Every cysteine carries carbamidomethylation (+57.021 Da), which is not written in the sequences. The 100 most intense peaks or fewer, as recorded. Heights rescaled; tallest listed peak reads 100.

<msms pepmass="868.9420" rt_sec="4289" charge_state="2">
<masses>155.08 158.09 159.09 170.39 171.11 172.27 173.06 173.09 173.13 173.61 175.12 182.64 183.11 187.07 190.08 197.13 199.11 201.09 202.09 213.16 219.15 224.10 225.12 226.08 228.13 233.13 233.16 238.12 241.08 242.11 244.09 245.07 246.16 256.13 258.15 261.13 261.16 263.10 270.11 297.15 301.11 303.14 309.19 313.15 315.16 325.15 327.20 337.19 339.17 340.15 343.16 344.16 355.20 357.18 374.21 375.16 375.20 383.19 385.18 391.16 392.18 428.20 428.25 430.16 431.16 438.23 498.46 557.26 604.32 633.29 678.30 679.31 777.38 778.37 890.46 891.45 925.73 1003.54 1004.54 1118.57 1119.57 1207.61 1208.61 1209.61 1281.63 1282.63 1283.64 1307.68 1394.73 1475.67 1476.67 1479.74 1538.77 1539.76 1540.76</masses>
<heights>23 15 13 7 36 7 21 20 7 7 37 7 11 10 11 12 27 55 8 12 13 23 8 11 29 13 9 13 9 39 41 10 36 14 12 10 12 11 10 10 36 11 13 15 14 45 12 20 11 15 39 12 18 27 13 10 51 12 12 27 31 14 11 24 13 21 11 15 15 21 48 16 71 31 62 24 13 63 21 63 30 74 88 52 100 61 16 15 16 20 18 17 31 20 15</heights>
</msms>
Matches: {"TPGSIYDLLVTSDEAR": "confident, 99%"}
Monoisotopic mass: 1735.8628 Da | Error: +3.8 ppm | Bonds covered: 12 of 15 | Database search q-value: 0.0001 | Protein match: CCA tRNA nucleotidyltransferase, mitochondrial (MMYC01_205244, A0A175W1M1) | Protein positions: 305-320 | Order not shown by the fragments: T1-P2, T11-D13
Annotation: 155.08 int(PG) | 158.09 y1-NH3 | 171.11 a2 | 173.09 int(EA-CO) | 175.12 y1 | 199.11 b2 | 201.09 int(EA) | 202.09 int(EA) 13C | 213.16 int(LV) | 224.10 int(PGS-H2O) | 228.13 a3 | 238.12 b3-H2O | 242.11 int(PGS) | 245.07 int(DE) | 246.16 y2 | 256.13 b3 | 315.16 a4 | 325.15 b4-H2O | 343.16 b4 | 344.16 b4 13C | 355.20 int(PGSI) | 375.20 y3 | 392.18 int(IYD) | 438.23 b5-H2O | 633.29 int(PGSIYD) | 678.30 y6 | 679.31 y6 13C | 777.38 y7 | 890.46 y8 | 1003.54 y9 | 1004.54 y9 13C | 1118.57 y10 | 1119.57 y10 13C | 1281.63 y11 | 1282.63 y11 13C | 1283.64 y11 13C2 | 1394.73 y12 | 1538.77 y14 | 1539.76 y14 13C | 1540.76 y14 13C2

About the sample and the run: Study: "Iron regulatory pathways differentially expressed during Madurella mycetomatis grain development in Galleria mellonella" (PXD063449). Organism of origin: Madurella mycetomatis. Conditions of this sample: strain: MM55; material: mycelia; treatment: iron limitation; time: 7 days; medium: iron-deplete yeast nitrogen base with glucose and glutamine, pH 6.5; extract: SDS lysate, FASP tryptic digest. The peptides come from proteins digested with trypsin. The spectra come from Q Exactive, and fragmentation was by HCD.